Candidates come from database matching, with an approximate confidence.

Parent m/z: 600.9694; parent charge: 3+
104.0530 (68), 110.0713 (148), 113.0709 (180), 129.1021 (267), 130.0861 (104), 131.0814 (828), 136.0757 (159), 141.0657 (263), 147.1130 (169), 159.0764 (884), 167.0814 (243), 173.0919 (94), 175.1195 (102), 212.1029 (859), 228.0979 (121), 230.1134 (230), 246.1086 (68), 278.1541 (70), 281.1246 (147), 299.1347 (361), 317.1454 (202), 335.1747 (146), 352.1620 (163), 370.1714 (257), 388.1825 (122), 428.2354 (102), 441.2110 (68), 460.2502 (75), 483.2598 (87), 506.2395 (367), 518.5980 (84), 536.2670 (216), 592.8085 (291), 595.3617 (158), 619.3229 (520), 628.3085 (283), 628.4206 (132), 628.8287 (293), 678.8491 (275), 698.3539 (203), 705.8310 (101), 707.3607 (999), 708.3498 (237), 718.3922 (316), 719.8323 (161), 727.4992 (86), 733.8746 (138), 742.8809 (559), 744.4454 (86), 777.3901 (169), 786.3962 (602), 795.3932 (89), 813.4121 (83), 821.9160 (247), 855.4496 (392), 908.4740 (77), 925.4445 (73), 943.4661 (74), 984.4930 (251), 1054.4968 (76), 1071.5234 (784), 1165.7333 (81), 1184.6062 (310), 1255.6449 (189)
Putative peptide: ASASAGTALSEHVLGNGMK 0.99
Monoisotopic mass: 1799.8836 Da | Precursor mass error: +1.5 ppm | Protein's organism: Akkermansia muciniphila | Order taken from the database: A1-S2, G15-N16
Peak annotations: 147.1130 is y1, 278.1541 is y2, 335.1747 is y3, 506.2395 is y5, 619.3229 is y6, 718.3922 is y7, 855.4496 is y8, 984.4930 is y9, 1071.5234 is y10, 536.2670 is y10^2, 1184.6062 is y11, 592.8085 is y11^2, 1255.6449 is y12, 678.8491 is y13^2, 707.3607 is y14^2, 742.8809 is y15^2, 786.3962 is y16^2, 821.9160 is y17^2, 159.0764 is b2, 230.1134 is b3, 317.1454 is b4, 388.1825 is b5, 129.1021 is y1-18, 130.0861 is y1-17, 1054.4968 is y10-17, 698.3539 is y14-18^2, 777.3901 is y16-18^2, 141.0657 is b2-18, 212.1029 is b3-18, 299.1347 is b4-18, 370.1714 is b5-18, 131.0814 is a2, 173.0919 is int(TA), 228.0979 is int(SAS-18), 246.1086 is int(SAS), 104.0530 is immonium M, 110.0713 is immonium H

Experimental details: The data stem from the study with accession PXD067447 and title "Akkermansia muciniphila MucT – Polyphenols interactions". This sample is of Akkermansia muciniphila ATCC BAA-835 origin. Sample conditions: strain: MucT (ATCC BAA-835); material: cells; medium: basal medium; treatment: vehicle control; time: 12 h. The protease used was trypsin. Instrument: Orbitrap Exploris 480, HCD.